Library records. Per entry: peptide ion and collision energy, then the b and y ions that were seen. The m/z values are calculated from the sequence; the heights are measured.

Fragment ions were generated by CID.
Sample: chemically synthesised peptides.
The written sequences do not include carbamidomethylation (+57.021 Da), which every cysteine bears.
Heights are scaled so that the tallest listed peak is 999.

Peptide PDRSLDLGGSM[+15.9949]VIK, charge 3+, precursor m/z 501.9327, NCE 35
(147.113 : 40) [y1]
(213.087 : 10) [b2]
(260.197 : 60) [y2]
(285.156 : 40) [b5^2]
(297.170 : 50) [y5^2]
(325.681 : 70) [y6^2]
(342.669 : 959) [b6^2]
(354.191 : 100) [y7^2]
(359.265 : 50) [y3]
(369.188 : 40) [b3]
(399.211 : 420) [b7^2]
(410.733 : 210) [y8^2]
(427.722 : 130) [b8^2]
(456.220 : 40) [b4]
(468.247 : 40) [y9^2]
(506.301 : 20) [y4]
(569.304 : 120) [b5]
(573.266 : 70) [b11^2]
(593.333 : 130) [y5]
(622.801 : 150) [b12^2]
(646.356 : 60) [y12^2]
(650.354 : 460) [y6]
(679.343 : 150) [b13^2]
(684.331 : 480) [b6]
(703.869 : 100) [y13^2]
(707.376 : 999) [y7]
(797.415 : 230) [b7]
(820.460 : 170) [y8]
(854.437 : 60) [b8]
(935.487 : 20) [y9]

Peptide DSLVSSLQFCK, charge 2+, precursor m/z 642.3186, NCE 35
(307.143 : 60) [y2]
(316.150 : 230) [b3]
(391.697 : 10) [y6^2]
(415.219 : 300) [b4]
(454.212 : 260) [y3]
(484.747 : 80) [y8^2]
(502.251 : 80) [b5]
(541.289 : 140) [y9^2]
(582.270 : 230) [y4]
(584.805 : 90) [y10^2]
(589.283 : 40) [b6]
(695.354 : 100) [y5]
(702.367 : 80) [b7]
(782.387 : 220) [y6]
(830.425 : 100) [b8]
(869.419 : 999) [y7]
(968.487 : 250) [y8]
(977.494 : 50) [b9]
(1081.571 : 20) [y9]
(1137.525 : 80) [b10]

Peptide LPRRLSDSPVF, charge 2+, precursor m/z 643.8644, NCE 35
(211.144 : 10) [b2]
(265.155 : 30) [y2]
(362.207 : 70) [y3]
(367.245 : 30) [b3]
(419.748 : 999) [b7^2]
(449.239 : 180) [y4]
(460.745 : 270) [y8^2]
(463.264 : 100) [b8^2]
(511.791 : 70) [b9^2]
(523.346 : 70) [b4]
(538.796 : 130) [y9^2]
(561.325 : 320) [b10^2]
(564.266 : 30) [y5]
(587.322 : 60) [y10^2]
(636.430 : 10) [b5]
(764.383 : 20) [y7]
(838.489 : 190) [b7]
(920.484 : 30) [y8]
(1121.643 : 20) [b10]

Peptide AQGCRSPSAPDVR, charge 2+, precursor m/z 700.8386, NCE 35
(257.124 : 20) [b3]
(274.187 : 460) [y2]
(486.267 : 20) [y4]
(572.780 : 10) [y10^2]
(573.256 : 30) [b5]
(601.291 : 10) [y11^2]
(660.288 : 20) [b6]
(741.389 : 30) [y7]
(828.421 : 30) [y8]
(915.410 : 40) [b9]
(1127.490 : 999) [b11]
(1226.558 : 30) [b12]

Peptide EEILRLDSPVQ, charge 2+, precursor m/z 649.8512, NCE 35
(246.145 : 40) [y2]
(259.092 : 50) [b2]
(343.198 : 729) [y3]
(372.177 : 50) [b3]
(430.230 : 599) [y4]
(485.261 : 30) [b4]
(520.809 : 80) [y9^2]
(527.282 : 90) [b9^2]
(545.257 : 90) [y5]
(576.817 : 140) [b10^2]
(585.330 : 30) [y10^2]
(641.362 : 190) [b5]
(658.341 : 80) [y6]
(754.446 : 150) [b6]
(814.442 : 260) [y7]
(869.473 : 599) [b7]
(927.526 : 180) [y8]
(956.505 : 999) [b8]
(1040.610 : 110) [y9]
(1053.557 : 20) [b9]
(1152.626 : 849) [b10]